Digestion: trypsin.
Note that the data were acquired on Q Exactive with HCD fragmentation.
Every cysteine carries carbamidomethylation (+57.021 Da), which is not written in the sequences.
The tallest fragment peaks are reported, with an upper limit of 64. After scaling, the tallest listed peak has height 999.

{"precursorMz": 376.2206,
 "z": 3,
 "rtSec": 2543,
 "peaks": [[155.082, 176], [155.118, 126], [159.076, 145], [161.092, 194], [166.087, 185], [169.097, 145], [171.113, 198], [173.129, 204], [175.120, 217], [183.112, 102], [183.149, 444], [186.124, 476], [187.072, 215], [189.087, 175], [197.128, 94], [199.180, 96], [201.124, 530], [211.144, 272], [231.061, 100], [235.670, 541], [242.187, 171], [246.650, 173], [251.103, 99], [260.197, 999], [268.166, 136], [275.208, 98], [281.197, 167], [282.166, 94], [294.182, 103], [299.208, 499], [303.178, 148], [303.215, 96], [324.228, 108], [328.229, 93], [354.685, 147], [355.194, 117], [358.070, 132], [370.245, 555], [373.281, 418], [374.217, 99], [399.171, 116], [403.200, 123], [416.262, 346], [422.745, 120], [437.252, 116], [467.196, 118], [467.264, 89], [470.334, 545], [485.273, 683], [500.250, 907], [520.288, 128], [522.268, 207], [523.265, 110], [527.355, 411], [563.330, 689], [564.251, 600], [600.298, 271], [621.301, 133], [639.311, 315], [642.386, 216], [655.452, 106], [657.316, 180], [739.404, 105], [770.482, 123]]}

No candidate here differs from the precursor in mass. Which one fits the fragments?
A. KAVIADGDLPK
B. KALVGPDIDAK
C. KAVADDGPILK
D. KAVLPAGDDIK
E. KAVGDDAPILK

C fits best.

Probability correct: 99%
Annotated peaks:
ion	m/z
y2	260.197
y3	373.281
y4	470.334
y4(2+)	235.670
y5	527.355
y6	642.386
b3	299.208
b4	370.245
b5	485.273
b6	600.298
b7	657.316
y2-H2O	242.187
y7-H2O	739.404
b2-NH3	183.112
b3-H2O	281.197
b5-H2O	467.264
b7-H2O	639.311
internal-GPI	268.166
internal-PIL	324.228